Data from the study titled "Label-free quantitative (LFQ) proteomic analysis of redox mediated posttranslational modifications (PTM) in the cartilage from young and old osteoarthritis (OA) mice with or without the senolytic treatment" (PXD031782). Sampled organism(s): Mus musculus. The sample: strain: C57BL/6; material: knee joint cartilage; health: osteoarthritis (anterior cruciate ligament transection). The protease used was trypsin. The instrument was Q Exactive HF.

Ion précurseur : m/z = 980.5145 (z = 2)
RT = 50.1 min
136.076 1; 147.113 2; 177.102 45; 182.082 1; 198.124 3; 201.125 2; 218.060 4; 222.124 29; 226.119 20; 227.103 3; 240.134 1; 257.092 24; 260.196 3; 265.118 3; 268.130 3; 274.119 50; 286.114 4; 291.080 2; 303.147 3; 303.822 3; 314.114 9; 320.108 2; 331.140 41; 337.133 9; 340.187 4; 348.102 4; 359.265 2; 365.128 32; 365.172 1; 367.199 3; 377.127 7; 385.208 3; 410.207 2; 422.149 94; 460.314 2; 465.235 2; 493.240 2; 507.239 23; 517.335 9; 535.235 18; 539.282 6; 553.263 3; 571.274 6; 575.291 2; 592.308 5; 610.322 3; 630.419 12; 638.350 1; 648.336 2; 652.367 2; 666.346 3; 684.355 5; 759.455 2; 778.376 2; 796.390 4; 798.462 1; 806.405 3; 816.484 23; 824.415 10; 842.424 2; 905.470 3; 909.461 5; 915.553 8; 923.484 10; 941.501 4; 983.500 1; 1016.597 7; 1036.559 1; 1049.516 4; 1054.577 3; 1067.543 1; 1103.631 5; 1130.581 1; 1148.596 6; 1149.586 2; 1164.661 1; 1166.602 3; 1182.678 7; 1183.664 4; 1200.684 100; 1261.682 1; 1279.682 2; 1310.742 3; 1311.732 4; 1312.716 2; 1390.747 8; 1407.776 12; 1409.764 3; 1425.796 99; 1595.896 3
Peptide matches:
1. (+57.02)-FC(+57.02)GLPQPSTVGELGTVLK | 90%
PTMs: carbamidomethylation on the N-terminus and carbamidomethylation on C2; Molecular formula: C87H142N22O27S; Precursor error: +0.5 ppm; Matched intensity: 64%; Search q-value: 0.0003; Stretches of unproven order: F1-C2, P5-Q6
Annotated peaks:
- 147.113: y1
- 177.102: a1
- 198.124: int PQ-28
- 201.125: int TV
- 218.060: int C(+57.02)G
- 226.119: int PQ
- 260.196: y2
- 337.133: a2
- 359.265: y3
- 365.128: b2
- 385.208: int PSTV
- 410.207: int PQPS
- 422.149: b3
- 460.314: y4
- 507.239: a4
- 517.335: y5
- 535.235: b4
- 571.274: int PSTVGE
- 610.322: int PQPSTV
- 630.419: y6
- 759.455: y7
- 798.462: y16^2
- 816.484: y8
- 915.553: y9
- 1016.597: y10
- 1103.631: y11
- 1182.678: y12-18
- 1183.664: y12-17
- 1200.684: y12
- 1310.742: y13-18
- 1407.776: y14-18
- 1425.796: y14
- 1595.896: y16